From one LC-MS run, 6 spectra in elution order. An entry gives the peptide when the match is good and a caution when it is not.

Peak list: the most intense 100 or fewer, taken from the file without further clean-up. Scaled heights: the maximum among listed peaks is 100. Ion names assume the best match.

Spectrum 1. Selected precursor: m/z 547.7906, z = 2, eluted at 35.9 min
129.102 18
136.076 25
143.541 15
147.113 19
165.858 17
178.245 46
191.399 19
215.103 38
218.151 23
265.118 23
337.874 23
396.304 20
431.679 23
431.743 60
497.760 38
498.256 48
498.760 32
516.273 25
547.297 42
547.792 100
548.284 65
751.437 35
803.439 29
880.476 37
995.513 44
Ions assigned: 147.113 is y1, 218.151 is y2, 751.437 is y6, 880.476 is y7, 995.513 is y8, 498.256 is y8^2+, 215.103 is b2, 129.102 is y1-H2O, 431.743 is y7-H2O^2+, 547.792 is parent^2+, 136.076 is Imm-Y, 498.760 is y8^2+ isotope
Ranked matches:
1. VDEYKEIAK [probable]

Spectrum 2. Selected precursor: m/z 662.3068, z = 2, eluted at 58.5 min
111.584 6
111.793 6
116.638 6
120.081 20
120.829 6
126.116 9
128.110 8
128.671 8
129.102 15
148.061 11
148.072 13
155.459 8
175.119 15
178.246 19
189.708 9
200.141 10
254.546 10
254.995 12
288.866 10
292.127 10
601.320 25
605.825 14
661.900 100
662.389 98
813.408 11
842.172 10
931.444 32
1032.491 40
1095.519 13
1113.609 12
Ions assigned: 601.320 is y5, 931.444 is y8, 1032.491 is y9, 292.127 is b3, 129.102 is y1-H2O, 120.081 is Imm-F
Ranked matches:
1. SGFTSENPDIEK [probable]

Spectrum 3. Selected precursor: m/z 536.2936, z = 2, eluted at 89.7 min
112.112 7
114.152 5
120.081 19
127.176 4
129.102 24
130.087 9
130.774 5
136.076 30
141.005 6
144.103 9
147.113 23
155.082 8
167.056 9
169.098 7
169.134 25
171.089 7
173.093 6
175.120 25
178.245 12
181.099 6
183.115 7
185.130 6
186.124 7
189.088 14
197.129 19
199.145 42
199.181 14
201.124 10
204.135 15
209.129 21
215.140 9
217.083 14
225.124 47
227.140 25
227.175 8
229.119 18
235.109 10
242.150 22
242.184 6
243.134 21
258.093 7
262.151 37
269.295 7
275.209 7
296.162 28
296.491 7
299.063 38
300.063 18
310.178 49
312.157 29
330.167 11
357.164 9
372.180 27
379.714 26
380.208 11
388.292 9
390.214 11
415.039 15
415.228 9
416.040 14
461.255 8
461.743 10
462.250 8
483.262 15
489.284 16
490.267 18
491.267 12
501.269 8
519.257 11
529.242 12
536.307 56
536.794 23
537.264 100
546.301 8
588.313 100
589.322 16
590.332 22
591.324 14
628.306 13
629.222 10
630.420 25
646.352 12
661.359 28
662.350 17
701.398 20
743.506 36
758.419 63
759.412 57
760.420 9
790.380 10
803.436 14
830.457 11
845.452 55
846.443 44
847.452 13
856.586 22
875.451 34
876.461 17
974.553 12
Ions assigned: nothing assigned
Ranked matches: unassigned

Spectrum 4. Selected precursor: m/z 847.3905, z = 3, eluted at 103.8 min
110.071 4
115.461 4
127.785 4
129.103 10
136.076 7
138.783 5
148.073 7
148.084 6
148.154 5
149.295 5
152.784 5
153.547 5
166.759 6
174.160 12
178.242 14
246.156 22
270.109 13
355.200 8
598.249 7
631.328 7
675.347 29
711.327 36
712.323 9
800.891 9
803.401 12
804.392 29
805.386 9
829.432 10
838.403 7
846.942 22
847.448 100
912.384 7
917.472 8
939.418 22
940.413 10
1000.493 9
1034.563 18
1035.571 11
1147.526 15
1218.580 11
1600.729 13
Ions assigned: nothing assigned
Ranked matches: not identified

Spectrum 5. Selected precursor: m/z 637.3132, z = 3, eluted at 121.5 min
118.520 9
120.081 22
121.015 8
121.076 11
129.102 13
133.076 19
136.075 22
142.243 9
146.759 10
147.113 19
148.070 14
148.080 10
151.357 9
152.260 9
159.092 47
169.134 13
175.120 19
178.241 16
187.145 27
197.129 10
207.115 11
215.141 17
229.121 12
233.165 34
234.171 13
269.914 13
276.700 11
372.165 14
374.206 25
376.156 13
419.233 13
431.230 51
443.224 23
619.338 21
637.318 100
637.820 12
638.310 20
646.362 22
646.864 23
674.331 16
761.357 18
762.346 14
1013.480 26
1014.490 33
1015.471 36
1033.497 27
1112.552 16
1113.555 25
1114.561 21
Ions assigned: nothing assigned
Ranked matches: no reliable match

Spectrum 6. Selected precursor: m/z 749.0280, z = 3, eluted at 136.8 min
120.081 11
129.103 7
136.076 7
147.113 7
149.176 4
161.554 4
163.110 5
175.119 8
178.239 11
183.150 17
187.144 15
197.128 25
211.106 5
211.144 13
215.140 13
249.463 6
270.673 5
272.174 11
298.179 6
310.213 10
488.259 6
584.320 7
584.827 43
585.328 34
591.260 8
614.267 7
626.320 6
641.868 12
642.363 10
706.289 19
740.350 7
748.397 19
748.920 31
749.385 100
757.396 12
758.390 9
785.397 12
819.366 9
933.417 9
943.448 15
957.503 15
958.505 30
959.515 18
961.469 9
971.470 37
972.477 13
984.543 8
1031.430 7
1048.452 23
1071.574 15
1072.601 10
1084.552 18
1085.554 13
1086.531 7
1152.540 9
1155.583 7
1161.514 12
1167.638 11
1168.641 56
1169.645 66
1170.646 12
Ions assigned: 147.113 is y1, 591.260 is y5, 706.289 is y6, 819.366 is y7, 933.417 is y8, 1048.452 is y9, 1161.514 is y10, 785.397 is b7, 971.470 is b9, 1084.552 is b10, 129.103 is y1-H2O, 1031.430 is y9-NH3, 972.477 is b9 isotope, 1085.554 is b10 isotope
Ranked matches:
1. KIADDELGELLDNIDADEEK [probable]

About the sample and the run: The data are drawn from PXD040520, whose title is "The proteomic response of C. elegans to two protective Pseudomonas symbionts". Sample origin: Caenorhabditis elegans. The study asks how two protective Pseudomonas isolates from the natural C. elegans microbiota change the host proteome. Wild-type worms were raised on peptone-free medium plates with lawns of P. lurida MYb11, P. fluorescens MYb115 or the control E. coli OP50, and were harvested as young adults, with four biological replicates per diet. Sample details: material: whole body; genotype: wild type; treatment: Escherichia coli OP50 (control); time: 12 h post L4 (young adult); medium: peptone-free medium plates. Enzyme: trypsin. Instrument used: Orbitrap Fusion Lumos. Fragmentation used: HCD.